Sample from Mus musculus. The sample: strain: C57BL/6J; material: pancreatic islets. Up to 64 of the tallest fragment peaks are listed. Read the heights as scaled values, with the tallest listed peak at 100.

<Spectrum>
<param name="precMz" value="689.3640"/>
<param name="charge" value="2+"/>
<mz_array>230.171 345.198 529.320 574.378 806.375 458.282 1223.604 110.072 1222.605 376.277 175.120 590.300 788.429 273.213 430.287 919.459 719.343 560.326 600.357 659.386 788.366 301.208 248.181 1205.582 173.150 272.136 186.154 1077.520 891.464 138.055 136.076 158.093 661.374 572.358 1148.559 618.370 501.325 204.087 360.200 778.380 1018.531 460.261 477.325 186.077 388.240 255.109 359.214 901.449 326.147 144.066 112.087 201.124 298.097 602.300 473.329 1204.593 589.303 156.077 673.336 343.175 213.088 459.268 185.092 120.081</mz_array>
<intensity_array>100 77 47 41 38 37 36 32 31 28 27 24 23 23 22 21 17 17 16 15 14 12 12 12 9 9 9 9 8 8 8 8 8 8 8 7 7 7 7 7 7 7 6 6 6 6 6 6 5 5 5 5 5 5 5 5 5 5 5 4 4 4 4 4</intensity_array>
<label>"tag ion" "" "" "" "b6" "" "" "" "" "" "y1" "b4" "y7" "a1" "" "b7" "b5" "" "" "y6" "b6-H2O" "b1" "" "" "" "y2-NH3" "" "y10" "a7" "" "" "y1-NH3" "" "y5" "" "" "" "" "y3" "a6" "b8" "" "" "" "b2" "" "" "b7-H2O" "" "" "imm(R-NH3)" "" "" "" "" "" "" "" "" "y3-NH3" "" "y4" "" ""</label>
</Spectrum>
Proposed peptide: [TMT6plex]-ASSN[Deamidated]ESLVANR
Confidence in the match: high
Competing matches: none in contention
Molecular formula: C53[13C]4H97N16[15N]O22
Error: +2.6 ppm
Intensity explained: 41%
Backbone bonds with an ion: 8 of 10
Species: Mus musculus
Measured neutral mass: 1376.713 Da
Stretches of unproven order: S3-N4, A9-N10